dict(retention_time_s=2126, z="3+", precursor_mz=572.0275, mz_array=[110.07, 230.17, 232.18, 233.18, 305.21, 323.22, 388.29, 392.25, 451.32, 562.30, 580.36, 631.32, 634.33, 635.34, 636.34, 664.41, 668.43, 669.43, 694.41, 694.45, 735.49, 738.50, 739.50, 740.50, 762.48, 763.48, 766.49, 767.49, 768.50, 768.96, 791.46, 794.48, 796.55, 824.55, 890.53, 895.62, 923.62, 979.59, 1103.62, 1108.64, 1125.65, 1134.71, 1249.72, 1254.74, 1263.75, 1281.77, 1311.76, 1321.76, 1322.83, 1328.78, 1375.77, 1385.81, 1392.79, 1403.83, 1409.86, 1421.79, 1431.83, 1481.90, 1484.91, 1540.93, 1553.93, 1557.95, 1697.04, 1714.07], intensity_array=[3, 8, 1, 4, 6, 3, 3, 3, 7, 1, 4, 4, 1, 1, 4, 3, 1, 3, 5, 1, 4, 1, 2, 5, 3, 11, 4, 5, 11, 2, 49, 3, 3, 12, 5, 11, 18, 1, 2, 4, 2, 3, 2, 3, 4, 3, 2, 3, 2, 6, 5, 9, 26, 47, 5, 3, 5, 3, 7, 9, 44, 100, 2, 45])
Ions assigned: {"whole tag": 305.21, "b1": 392.25, "y1": 451.32, "y2": 580.36, "y3": 694.41, "y4": 791.46, "a2": 796.55, "b2": 824.55, "y5": 890.53, "a3": 895.62, "b3": 923.62, "b5": 1134.71, "b6": 1263.75, "y6": 1322.83, "precursor": 1714.07}
Putative peptide: (tmtpro)-SK(tmtpro)VPNEK(tmtpro)
Estimated probability: 99%
Alternative assignments: none found
Molecular formula: C58[13C]21H135N13[15N]6O21
Precursor error: +0.0 ppm
Matched intensity: 31%
Bonds covered: 6 of 6
Source protein: ADP-ribose pyrophosphatase, mitochondrial (Nudt9, Q5XIG0)
Measured neutral mass: 1713.061 Da
Order taken from the database: none

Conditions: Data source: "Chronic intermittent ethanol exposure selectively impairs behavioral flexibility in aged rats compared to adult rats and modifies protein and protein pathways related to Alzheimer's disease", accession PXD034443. The sample material stems from Rattus norvegicus. Recorded for this sample: material: hippocampus; time: young adult (8 weeks old at start); tmt mix: ethanol gavage and water gavage rats; fraction: 11. Proteins were subjected to digestion with trypsin. Which instrument? Q Exactive HF.